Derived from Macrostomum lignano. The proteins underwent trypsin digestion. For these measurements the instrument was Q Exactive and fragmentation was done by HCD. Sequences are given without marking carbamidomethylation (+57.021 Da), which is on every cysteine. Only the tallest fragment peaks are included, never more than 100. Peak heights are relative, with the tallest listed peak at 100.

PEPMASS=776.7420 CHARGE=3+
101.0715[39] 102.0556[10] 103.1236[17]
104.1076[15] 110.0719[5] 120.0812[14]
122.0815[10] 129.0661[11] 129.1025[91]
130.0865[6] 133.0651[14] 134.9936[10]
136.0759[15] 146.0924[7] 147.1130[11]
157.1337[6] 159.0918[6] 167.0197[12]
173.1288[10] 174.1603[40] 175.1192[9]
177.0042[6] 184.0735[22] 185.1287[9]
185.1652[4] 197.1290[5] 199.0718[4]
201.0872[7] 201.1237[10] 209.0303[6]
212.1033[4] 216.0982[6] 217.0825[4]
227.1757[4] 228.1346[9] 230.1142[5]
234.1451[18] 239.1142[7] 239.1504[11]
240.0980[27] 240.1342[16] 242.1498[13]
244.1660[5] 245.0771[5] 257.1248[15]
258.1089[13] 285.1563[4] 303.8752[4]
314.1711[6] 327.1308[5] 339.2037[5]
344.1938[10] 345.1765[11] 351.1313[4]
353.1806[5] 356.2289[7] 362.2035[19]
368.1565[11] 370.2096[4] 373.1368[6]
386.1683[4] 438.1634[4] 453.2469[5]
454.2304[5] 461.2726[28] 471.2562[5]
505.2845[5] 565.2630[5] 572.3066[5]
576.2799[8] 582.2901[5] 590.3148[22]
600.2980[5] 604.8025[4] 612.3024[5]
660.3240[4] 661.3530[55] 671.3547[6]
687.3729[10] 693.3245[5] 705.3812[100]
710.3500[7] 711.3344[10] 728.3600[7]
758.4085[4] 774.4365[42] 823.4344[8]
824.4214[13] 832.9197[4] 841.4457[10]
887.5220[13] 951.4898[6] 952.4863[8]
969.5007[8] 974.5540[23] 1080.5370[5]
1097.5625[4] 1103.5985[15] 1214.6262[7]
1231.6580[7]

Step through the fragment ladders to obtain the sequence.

The precursor ion (m/z 776.7420, charge 3+) has a neutral mass of 2327.204 Da.

y series (read from the C-terminus; start 19.018, water plus a proton):
y1 147.1130: +128.0952 = K
y2 234.1451: +87.0321 = S
y3 362.2035: +128.0584 = Q
y4 461.2726: +99.0691 = V
y5 590.3148: +129.0422 = E
y6 661.3530: +71.0382 = A
y7 774.4365: +113.0835 = L/I
y8 887.5220: +113.0855 = L/I
y9 974.5540: +87.0320 = S
y10 1103.5985: +129.0445 = E
y11 1231.6580: +128.0595 = Q
Step from the final y ion to the whole peptide (MH+): 1096.55 = an unassigned stretch

b series, read from the N-terminus, beginning at a proton (1.007):
b(n) 356.2289: +355.2216 = an unassigned stretch
b(n) 471.2562: +115.0273 = D
b(n) 600.2980: +129.0418 = E
b(n) 728.3600: +128.0620 = Q
b(n) 841.4457: +113.0857 = L/I
b(n) 969.5007: +128.0550 = Q
b(n) 1097.5625: +128.0618 = Q

These steps get as far as [gap 355.2216]DEQLQQQESLLAEVQSK, leaving the gaps open. I and L are not distinguished.

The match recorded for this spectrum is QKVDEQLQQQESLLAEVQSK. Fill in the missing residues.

355.2216: QKV, 355.222 by calculation
Total: 2327.197 Da calculated, 2327.204 Da from the precursor.

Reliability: 99%
Fragment matches:
101.0715	a1
102.0556	imm E
129.1025	y1-H2O
130.0865	y1-NH3
147.1130	y1
157.1337	internal-LA-CO
173.1288	internal-SL-CO
185.1287	internal-LA
199.0718	internal-ES-H2O
201.0872	internal-AE
201.1237	internal-SL
216.0982	internal-QS
217.0825	internal-ES
227.1757	internal-LL
228.1346	internal-VQ
230.1142	internal-EQ-CO
234.1451	y2
239.1504	b2-H2O
240.0980	internal-EQ-H2O
240.1342	b2-NH3
242.1498	internal-QL
245.0771	internal-DE
257.1248	internal-QQ
258.1089	internal-EQ
314.1711	internal-LAE
339.2037	b3-NH3
344.1938	y3-H2O
345.1765	y3-NH3
356.2289	b3
362.2035	y3
368.1565	internal-QQE-H2O
370.2096	internal-QLQ
373.1368	internal-DEQ
386.1683	internal-QQE
453.2469	b4-H2O
454.2304	b4-NH3
461.2726	y4
471.2562	b4
572.3066	y5-H2O
582.2901	b5-H2O
590.3148	y5
600.2980	b5
604.8025	b10-NH3++
661.3530	y6
671.3547	y12-H2O++
710.3500	b6-H2O
711.3344	b6-NH3
728.3600	b6
774.4365	y7
823.4344	b7-H2O
824.4214	b7-NH3
841.4457	b7
887.5220	y8
951.4898	b8-H2O
969.5007	b8
974.5540	y9
1080.5370	b9-NH3
1097.5625	b9
1103.5985	y10
1214.6262	y11-NH3
1231.6580	y11